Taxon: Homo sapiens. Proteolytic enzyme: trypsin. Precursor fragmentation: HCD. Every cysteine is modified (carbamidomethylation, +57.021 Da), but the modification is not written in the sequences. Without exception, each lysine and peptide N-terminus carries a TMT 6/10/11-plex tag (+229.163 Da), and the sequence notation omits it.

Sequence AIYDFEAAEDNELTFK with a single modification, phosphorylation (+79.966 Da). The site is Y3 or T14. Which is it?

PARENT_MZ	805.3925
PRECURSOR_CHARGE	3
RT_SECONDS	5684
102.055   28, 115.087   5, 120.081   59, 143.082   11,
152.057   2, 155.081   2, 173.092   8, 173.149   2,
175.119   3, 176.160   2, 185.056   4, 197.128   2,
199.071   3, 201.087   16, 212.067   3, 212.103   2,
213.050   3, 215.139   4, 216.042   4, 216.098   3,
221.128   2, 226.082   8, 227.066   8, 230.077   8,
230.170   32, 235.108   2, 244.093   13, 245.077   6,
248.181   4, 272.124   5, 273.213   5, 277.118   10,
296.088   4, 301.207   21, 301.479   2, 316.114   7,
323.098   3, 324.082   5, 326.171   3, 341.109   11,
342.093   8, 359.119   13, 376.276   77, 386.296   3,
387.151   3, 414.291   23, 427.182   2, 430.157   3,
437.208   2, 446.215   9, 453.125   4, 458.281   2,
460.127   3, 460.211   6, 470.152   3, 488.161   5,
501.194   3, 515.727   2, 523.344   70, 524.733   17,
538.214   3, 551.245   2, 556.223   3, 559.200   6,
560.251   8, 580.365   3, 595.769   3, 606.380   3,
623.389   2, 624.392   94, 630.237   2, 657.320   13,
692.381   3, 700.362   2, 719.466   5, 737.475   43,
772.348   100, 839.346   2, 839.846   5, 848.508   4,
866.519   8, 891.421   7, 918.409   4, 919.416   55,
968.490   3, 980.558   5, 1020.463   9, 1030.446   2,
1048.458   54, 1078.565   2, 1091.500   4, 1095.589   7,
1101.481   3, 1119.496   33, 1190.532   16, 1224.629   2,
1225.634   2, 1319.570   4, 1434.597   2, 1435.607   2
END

The site is Y3, and the peptide is written AIY[Phospho]DFEAAEDNELTFK. y3 at 624.392, y4 at 737.475 and b4 at 772.348 can be explained by Y3 but not by T14.

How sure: 0.99
Ion assignments: 376.276 [y1] | 523.344 [y2] | 624.392 [y3] | 737.475 [y4] | 866.519 [y5] | 980.558 [y6] | 1095.589 [y7] | 1224.629 [y8] | 301.207 [b1] | 414.291 [b2] | 657.320 [b3] | 772.348 [b4] | 919.416 [b5] | 1048.458 [b6] | 1119.496 [b7] | 1190.532 [b8] | 1319.570 [b9] | 1434.597 [b10] | 606.380 [y3-H2O] | 719.466 [y4-H2O] | 848.508 [y5-H2O] | 1078.565 [y7-NH3] | 1030.446 [b6-H2O] | 1101.481 [b7-H2O] | 273.213 [a1] | 386.296 [a2] | 891.421 [a5] | 1020.463 [a6] | 1091.500 [a7] | 115.087 [int. AA-CO] | 143.082 [int. AA] | 173.092 [int. EA-CO] | 197.128 [int. LT-H2O] | 201.087 [int. EA] | 215.139 [int. LT] | 216.098 [int. NE-CO] | 226.082 [int. NE-H2O] | 227.066 [int. ED-H2O] | 230.077 [int. DN] | 244.093 [int. NE] | 245.077 [int. ED] | 272.124 [int. EAA] | 277.118 [int. FE] | 316.114 [int. AED] | 341.109 [int. EDN-H2O] | 359.119 [int. EDN] | 387.151 [int. AAED] | 430.157 [int. AEDN] | 488.161 [int. EDNE] | 102.055 [imm(E)] | 120.081 [imm(F)] | 216.042 [imm(Y(ph))] | 230.170 [cleaved tag] | 1225.634 [y8 iso1] | 1435.607 [b10 iso1]